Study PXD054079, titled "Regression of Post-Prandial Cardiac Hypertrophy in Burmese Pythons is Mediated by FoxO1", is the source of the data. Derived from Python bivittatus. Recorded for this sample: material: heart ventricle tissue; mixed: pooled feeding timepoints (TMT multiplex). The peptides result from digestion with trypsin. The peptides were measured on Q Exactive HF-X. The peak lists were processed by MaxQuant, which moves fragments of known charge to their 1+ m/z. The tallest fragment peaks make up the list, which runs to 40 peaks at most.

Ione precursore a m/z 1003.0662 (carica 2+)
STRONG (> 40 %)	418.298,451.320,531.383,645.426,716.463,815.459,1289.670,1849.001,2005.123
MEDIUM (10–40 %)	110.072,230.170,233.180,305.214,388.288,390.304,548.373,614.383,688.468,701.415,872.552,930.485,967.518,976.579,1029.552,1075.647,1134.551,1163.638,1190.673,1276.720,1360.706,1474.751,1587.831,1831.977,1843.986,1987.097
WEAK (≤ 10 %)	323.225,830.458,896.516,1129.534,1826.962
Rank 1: (+304.21)-LINAPYVDNSYK(+304.21) 0.99
Modifications: a TMTpro tag on the N-terminus and a TMTpro tag on K12 | Monoisotopic mass: 2004.1177 Da | Matched intensity: 71% | Bond coverage: 10 of 11 | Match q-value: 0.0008 | From protein: Serine beta-lactamase-like protein LACTB, mitochondrial (LACTB, A0A9F2QW74) | Species: Python bivittatus | Peptide ends: one end was not made by the enzyme
Fragment ions: prec (2005.123), b1 (418.298), b4 (716.463), y8 (1289.670), b3 (645.426), y1 (451.320), b2 (531.383), y4 (815.459), intact tag (305.214), a1 (390.304), y5 (930.485), y2 (614.383), y3 (701.415), y9 (1360.706), y10 (1474.751), a4 (688.468), b8 (1190.673), y6 (1029.552), b6 (976.579), y11 (1587.831), b7 (1075.647)